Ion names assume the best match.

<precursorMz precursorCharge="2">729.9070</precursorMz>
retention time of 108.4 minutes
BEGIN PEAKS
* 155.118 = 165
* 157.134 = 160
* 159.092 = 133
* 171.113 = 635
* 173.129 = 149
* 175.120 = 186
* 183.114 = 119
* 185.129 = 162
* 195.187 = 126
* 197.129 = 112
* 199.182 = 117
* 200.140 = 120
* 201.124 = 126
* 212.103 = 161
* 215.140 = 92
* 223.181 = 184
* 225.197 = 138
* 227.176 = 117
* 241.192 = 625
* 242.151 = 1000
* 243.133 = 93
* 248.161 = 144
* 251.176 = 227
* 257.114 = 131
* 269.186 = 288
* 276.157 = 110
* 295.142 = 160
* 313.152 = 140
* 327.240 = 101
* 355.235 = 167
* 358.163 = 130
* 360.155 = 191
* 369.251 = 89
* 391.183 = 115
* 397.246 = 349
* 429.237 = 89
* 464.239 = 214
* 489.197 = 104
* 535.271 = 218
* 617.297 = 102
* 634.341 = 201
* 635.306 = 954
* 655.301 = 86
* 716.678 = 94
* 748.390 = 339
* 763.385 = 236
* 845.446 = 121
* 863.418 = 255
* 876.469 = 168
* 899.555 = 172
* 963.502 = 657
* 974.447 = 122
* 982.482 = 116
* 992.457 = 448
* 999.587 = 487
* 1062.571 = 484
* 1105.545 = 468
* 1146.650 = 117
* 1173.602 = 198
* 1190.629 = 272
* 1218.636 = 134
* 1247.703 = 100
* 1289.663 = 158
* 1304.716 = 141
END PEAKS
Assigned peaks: [(248.161, "y2"), (464.239, "y4"), (535.271, "y5"), (634.341, "y6"), (763.385, "y7"), (876.469, "y8"), (963.502, "y9"), (1062.571, "y10"), (1190.629, "y11"), (269.186, "b2"), (397.246, "b3"), (1173.602, "y11-NH3"), (251.176, "b2-H2O"), (241.192, "a2"), (369.251, "a3"), (429.237, "internal-VSLE")]
Proposed peptide: (ac)-LLQVSLEVASETK
ID confidence: fair
Neutral mass: 1457.799 Da

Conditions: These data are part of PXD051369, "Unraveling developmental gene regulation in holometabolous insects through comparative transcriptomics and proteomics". Material from Bombyx mori was analysed. Conditions of this sample: material: whole animal; time: pupa, day 3 post-pupation; stage: pupa. Cleaved with trypsin. Note that the data were acquired on Orbitrap Exploris 480 with HCD fragmentation.